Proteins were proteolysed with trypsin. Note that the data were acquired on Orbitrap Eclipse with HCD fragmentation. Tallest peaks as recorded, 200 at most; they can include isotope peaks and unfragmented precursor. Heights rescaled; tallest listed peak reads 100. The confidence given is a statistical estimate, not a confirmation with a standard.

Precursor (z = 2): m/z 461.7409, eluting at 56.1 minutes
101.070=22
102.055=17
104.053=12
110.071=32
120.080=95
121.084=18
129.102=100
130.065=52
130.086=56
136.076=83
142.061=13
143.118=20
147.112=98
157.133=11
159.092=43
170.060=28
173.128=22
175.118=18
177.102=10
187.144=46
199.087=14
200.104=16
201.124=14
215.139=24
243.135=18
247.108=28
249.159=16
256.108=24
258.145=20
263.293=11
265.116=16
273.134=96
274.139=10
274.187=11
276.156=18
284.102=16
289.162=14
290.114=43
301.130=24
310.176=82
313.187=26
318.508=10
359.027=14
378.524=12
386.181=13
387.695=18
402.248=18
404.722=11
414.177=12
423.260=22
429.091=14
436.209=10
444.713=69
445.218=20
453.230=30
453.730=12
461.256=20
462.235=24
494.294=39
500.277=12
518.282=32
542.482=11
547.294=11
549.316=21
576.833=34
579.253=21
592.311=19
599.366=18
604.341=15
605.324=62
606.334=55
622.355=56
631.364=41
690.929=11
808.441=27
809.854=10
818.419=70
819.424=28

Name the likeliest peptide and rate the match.
NWQAIYK
Posterior probability: 99%

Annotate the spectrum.
immonium Q = 101.070 | y1-H2O = 129.102 | y1-NH3 = 130.086 | immonium Y = 136.076 | y1 = 147.112 | immonium W = 159.092 | a2 = 273.134 | a2 M+1 = 274.139 | b2-NH3 = 284.102 | b2 = 301.130 | y2 = 310.176 | internal QAI = 313.187 | internal WQA = 386.181 | y6^2 = 404.722 | y3 = 423.260 | parent-NH3^2 = 453.230 | parent-NH3^2 M+1 = 453.730 | y4 = 494.294 | y5-NH3 = 605.324 | y5 = 622.355 | y6 = 808.441

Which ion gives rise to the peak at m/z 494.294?
The peak at m/z 494.294 is assigned to y4, which represents the last 4 residues (AIYK), charge 1+.

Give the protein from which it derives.
Calpain, small subunit 1 (A0A8C2MLT8), residues 178 to 184; the same sequence is also encoded elsewhere (other genes: 2).

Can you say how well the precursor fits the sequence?
The theoretical value, m/z 461.7427, yields a relative error of -3.9 ppm.

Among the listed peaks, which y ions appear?
y1, y2, y3, y4, y5 and y6.